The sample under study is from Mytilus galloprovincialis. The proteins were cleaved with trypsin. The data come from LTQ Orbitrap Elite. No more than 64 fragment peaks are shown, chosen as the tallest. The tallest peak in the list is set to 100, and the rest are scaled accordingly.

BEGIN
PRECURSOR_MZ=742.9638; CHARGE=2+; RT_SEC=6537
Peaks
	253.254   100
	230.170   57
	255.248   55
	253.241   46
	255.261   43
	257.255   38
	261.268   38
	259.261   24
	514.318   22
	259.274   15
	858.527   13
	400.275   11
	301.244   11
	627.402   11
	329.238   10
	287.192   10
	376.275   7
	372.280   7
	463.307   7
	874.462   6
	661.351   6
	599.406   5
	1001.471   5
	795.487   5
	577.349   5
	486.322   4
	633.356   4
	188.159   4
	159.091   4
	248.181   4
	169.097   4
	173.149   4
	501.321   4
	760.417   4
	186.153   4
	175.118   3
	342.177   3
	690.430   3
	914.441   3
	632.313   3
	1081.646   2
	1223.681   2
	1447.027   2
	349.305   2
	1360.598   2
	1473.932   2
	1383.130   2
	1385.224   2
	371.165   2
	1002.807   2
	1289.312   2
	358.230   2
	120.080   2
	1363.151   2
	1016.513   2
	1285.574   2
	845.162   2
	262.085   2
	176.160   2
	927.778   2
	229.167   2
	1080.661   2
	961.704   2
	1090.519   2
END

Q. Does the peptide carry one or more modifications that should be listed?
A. Yes, report a TMT 6/10/11-plex tag on the N-terminus and a TMT 6/10/11-plex tag on K10.

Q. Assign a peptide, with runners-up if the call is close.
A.
1. (+229.16)-VANLPAINSK(+229.16) (confidence 99%)

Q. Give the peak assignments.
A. tag ion at 230.170 | a(1) at 301.244 | b(1) at 329.238 | a(2) at 372.280 | y(1) at 376.275 | b(2) at 400.275 | y(2) at 463.307 | a(3) at 486.322 | b(3) at 514.318 | y(3) at 577.349 | a(4) at 599.406 | b(4) at 627.402 | y(4) at 690.430 | b(6) at 795.487 | y(6) at 858.527
Further peaks fit a co-eluting peptide: (+229.16)-GITC(+57.02)VNFSK(+229.16) (2+), giving b(3) at 501.321 | b(4) at 661.351 | b(5) at 760.417 | b(6) at 874.462